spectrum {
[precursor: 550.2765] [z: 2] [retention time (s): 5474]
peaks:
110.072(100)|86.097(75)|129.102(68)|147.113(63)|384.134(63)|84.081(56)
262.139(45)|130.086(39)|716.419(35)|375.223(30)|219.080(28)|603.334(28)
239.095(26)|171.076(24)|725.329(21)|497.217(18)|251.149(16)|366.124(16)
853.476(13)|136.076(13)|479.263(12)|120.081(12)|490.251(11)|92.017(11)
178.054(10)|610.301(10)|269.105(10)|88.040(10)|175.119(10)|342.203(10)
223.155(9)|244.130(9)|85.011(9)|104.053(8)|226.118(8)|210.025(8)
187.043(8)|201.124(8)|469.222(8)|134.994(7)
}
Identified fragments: 147.113 y_1, 262.139 y_2, 375.223 y_3, 490.251 y_4, 603.334 y_5, 716.419 y_6, 853.476 y_7, 384.134 b_3, 497.217 b_4, 610.301 b_5, 725.329 b_6, 129.102 y_1-H2O, 130.086 y_1-NH3, 244.130 y_2-H2O, 366.124 b_3-H2O, 88.040 a_1, 219.080 a_2, 469.222 a_4, 223.155 internal HL-CO, 251.149 internal HL, 269.105 internal MH, 342.203 internal LLD, 479.263 internal HLLD, 84.081 K-NH3 immonium, 86.097 L/I immonium, 104.053 M immonium, 110.072 H immonium
Proposed sequence: DMHLLDIDK (0.85); else DMHILDIDK (0.10)
Mass alone cannot separate the I and L versions.
Mods: none; Chemical formula: C47H78N12O16S; Monoisotopic mass: 1098.5379 Da; Precursor error: +0.5 ppm; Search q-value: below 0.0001; Observed mass: 1098.538 Da; Residues the ladder does not order: D1-M2

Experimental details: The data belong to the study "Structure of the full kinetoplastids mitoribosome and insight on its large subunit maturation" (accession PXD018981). Species in the dataset: Leishmania tarentolae and Trypanosoma cruzi cruzi. The proteins underwent trypsin digestion. How were the spectra acquired? On Q Exactive, using HCD.